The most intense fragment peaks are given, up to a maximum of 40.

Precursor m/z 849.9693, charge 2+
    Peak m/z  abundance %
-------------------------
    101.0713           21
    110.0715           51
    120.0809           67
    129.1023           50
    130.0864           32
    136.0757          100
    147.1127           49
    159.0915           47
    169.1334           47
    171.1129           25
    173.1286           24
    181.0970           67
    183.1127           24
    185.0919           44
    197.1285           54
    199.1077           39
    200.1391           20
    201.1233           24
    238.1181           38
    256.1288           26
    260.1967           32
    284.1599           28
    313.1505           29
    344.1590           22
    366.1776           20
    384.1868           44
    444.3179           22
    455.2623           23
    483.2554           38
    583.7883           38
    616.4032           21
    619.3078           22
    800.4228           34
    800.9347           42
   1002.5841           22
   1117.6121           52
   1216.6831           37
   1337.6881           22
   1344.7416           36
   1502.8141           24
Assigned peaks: y1 +K at 147.1127, y2 +L at 260.1967, y4 +AL at 444.3179, y6 +TA at 616.4032, y10 at 1002.5841, y11 +D at 1117.6121, y12 +V at 1216.6831, y14 +GA at 1344.7416, y16 +SA at 1502.8141, b2 +VP at 197.1285, b3 +S at 284.1599, b6 +AGA at 483.2554, y1-H2O at 129.1023, y1-NH3 at 130.0864, a2 at 169.1334, a6 at 455.2623, internal PSA-H2O at 238.1181, internal PSA at 256.1288, internal PSAG at 313.1505, internal PSAGA at 384.1868
Candidates:
* VPSAGAVDDSALTAALLK (firm, 99%)
Molecular formula: C74H127N19O26; Calculated monoisotopic mass: 1697.9200 Da; Precursor error: +2.4 ppm; Cleavages seen: 10 of 17; Protein: Interleukin enhancer-binding factor 2 homolog (CG5641, Q9VG73); Location: 42-59; Taxon: Drosophila melanogaster; Order taken from the database: V1-P2, G5-A6, D9-L12, T13-A14, A15-L16

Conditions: Biological source: Drosophila melanogaster. Peptides were generated by digestion with trypsin. Instrument: Q Exactive (fragmentation by HCD).